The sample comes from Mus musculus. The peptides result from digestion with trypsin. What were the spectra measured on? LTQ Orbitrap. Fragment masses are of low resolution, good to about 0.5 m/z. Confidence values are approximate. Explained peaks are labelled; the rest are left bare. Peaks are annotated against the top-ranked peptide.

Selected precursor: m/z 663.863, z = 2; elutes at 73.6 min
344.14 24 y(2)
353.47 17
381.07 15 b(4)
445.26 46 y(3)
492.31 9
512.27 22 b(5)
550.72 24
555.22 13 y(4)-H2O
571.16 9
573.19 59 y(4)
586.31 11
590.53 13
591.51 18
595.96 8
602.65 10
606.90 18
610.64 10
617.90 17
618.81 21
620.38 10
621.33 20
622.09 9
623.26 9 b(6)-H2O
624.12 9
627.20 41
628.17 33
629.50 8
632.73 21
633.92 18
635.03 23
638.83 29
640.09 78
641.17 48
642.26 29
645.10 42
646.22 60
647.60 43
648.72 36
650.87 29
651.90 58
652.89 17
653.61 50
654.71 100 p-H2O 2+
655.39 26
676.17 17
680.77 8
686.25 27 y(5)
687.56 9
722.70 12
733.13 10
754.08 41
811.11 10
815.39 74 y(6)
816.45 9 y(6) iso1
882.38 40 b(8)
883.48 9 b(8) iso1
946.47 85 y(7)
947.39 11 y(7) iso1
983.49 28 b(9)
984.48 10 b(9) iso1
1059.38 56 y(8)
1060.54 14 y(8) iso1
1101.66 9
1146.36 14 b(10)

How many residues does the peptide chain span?
It contains 11 residues.

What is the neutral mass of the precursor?
The value is 1325.711 Da, the product of (m/z − 1.00728) and 2.

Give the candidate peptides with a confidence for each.
1) GPILMELQTYR[+6.0201] (prob. 99%)

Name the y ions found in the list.
y2, y3, y4, y5, y6, y7 and y8.

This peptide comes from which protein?
Pyruvate dehydrogenase E1 component subunit alpha, somatic form, mitochondrial (Pdha1, P35486), residues 278 to 288.

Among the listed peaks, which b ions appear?
b4, b5, b8, b9 and b10.

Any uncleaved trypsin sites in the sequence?
No missed cleavages.